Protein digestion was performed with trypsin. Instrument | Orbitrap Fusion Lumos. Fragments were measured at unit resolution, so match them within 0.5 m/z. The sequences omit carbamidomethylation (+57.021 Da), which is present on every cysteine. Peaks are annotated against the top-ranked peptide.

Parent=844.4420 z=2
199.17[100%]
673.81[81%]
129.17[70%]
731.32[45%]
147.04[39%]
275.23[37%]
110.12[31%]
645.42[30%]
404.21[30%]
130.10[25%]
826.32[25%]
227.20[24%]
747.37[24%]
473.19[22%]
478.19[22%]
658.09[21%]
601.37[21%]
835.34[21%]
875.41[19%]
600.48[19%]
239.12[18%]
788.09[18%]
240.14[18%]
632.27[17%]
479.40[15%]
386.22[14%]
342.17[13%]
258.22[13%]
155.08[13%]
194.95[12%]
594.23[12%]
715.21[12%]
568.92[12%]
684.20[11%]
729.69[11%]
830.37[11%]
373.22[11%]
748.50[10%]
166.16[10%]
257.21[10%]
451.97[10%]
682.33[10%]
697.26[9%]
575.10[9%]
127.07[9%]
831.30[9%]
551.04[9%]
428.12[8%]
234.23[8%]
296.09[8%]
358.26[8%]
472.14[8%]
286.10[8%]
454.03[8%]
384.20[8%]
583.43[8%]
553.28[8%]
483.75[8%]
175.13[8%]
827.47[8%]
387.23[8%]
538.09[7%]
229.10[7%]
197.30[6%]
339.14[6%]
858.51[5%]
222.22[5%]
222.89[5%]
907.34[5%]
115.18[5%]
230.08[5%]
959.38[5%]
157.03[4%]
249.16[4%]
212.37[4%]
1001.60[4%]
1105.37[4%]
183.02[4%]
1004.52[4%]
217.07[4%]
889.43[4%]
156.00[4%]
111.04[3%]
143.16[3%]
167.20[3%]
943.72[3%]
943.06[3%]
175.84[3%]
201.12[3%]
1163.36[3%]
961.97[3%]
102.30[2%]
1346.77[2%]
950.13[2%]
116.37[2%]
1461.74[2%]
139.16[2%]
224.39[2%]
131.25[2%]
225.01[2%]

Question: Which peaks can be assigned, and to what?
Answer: 147.04 [y1], 275.23 [y2], 404.21 [y3], 632.27 [y5], 747.37 [y6], 875.41 [y7], 1004.52 [y8], 553.28 [y9²⁺], 645.42 [y11²⁺], 1346.77 [y12], 673.81 [y12²⁺], 1461.74 [y13], 731.32 [y13²⁺], 788.09 [y14²⁺], 227.20 [b2], 342.17 [b3], 684.20 [b7], 257.21 [y2-H2O], 258.22 [y2-NH3], 386.22 [y3-H2O], 858.51 [y7-NH3], 478.19 [b5-H2O], 199.17 [a2], 129.17 [y1-H2O or y2-H2O²⁺], 835.34 [p-H2O²⁺], 748.50 [y6 isotope]

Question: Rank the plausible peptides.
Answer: LLDGPSTEKDLDEKK
Confidence in the match: secure

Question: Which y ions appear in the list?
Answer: y1, y2, y3, y5, y6, y7, y8, y9, y11, y12, y13 and y14.

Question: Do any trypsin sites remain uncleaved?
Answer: The number of missed sites is 2: after K9 and K14.

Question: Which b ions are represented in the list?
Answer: b2, b3 and b7.